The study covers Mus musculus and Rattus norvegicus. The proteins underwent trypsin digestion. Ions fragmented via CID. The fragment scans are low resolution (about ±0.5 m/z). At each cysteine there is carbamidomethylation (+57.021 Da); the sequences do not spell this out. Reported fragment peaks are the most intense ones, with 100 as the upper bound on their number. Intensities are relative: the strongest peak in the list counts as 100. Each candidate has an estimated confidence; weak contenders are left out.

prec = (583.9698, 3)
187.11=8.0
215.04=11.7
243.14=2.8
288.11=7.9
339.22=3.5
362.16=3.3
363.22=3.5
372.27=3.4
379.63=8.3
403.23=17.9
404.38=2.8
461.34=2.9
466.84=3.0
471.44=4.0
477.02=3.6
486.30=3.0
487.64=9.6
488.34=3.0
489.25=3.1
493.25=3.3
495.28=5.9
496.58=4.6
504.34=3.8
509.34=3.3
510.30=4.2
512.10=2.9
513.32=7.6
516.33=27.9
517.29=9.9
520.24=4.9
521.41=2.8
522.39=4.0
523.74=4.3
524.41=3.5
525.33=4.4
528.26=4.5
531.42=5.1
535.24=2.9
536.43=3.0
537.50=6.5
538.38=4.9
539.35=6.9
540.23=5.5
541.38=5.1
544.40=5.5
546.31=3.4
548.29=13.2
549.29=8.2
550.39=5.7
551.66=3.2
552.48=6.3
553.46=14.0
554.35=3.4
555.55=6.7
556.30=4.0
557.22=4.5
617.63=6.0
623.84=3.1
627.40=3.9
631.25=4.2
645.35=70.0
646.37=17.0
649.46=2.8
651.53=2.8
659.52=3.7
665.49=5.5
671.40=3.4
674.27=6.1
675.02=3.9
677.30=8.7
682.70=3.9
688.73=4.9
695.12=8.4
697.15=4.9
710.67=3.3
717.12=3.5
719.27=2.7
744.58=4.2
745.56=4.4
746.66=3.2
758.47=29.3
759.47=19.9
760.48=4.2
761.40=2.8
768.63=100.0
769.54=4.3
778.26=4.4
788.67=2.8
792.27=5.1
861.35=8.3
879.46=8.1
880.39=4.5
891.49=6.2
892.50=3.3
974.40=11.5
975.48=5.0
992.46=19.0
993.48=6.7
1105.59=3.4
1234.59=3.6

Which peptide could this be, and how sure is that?
DVFSDLDSLIELDLR (confidence 99%)

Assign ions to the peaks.
187.11 is a2, 215.04 is b2, 288.11 is y2, 362.16 is b3, 379.63 is y6++, 403.23 is y3, 404.38 is y3 isotope, 487.64 is b9-H2O++, 516.33 is y4, 517.29 is y4 isotope, 553.46 is b10++, 627.40 is y5-H2O, 645.35 is y5, 646.37 is y5 isotope, 677.30 is b6, 695.12 is y12++, 758.47 is y6, 768.63 is y13++, 792.27 is b7, 861.35 is b8-H2O, 879.46 is b8, 880.39 is b8 isotope, 974.40 is b9-H2O, 975.48 is b9-H2O isotope, 992.46 is b9, 993.48 is b9 isotope, 1105.59 is b10, 1234.59 is b11

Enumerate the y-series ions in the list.
y2, y3, y4, y5, y6, y12 and y13.